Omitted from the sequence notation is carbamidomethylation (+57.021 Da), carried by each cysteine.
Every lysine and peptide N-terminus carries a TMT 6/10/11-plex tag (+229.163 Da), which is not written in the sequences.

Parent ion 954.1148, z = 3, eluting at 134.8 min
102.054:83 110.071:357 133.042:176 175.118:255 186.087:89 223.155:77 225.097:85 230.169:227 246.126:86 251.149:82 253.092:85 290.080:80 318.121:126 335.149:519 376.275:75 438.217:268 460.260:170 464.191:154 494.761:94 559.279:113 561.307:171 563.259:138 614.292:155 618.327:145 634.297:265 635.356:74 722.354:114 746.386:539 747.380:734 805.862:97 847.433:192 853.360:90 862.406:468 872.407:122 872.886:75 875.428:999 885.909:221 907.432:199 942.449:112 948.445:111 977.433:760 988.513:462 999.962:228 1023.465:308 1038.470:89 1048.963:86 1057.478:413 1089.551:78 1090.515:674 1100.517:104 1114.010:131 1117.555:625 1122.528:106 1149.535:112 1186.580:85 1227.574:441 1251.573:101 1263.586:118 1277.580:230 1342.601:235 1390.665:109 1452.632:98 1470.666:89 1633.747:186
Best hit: TETGQELECLQDHLDDLAVECR
ID confidence: firm
Error: +0.3 ppm; Bond coverage: 20 of 21; Protein: Golgi apparatus protein 1 (GLG1, A0ABI7W0W0); Protein positions: 652-673; Protein's organism: Felis catus; Stretches of unproven order: T1-E2
Marked peaks: 175.118 = y(1) | 335.149 = y(2) | 464.191 = y(3) | 563.259 = y(4) | 634.297 = y(5) | 747.380 = y(6) | 862.406 = y(7) | 977.433 = y(8) | 1090.515 = y(9) | 1227.574 = y(10) | 614.292 = y(10)(2+) | 1342.601 = y(11) | 1470.666 = y(12) | 460.260 = b(2) | 561.307 = b(3) | 618.327 = b(4) | 746.386 = b(5) | 875.428 = b(6) | 988.513 = b(7) | 1117.555 = b(8) | 1277.580 = b(9) | 1390.665 = b(10) | 1633.747 = b(12) | 885.909 = b(13)(2+) | 942.449 = b(14)(2+) | 999.962 = b(15)(2+) | 1057.478 = b(16)(2+) | 1114.010 = b(17)(2+) | 1149.535 = b(18)(2+) | 1263.586 = b(20)(2+) | 318.121 = y(2)-NH3 | 1048.963 = b(16)-NH3(2+) | 847.433 = a(6) | 948.445 = p-NH3(3+) | 186.087 = internal GQ | 223.155 = internal HL-CO | 225.097 = internal DH-CO | 251.149 = internal HL | 253.092 = internal DH | 290.080 = internal EC | 102.054 = immonium E | 110.071 = immonium H | 133.042 = immonium C(cam) | 230.169 = intact tag

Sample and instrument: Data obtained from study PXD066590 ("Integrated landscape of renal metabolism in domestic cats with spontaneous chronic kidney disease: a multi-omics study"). Derived from Felis catus. Proteins were subjected to digestion with trypsin. Spectrometer: Orbitrap Fusion Lumos.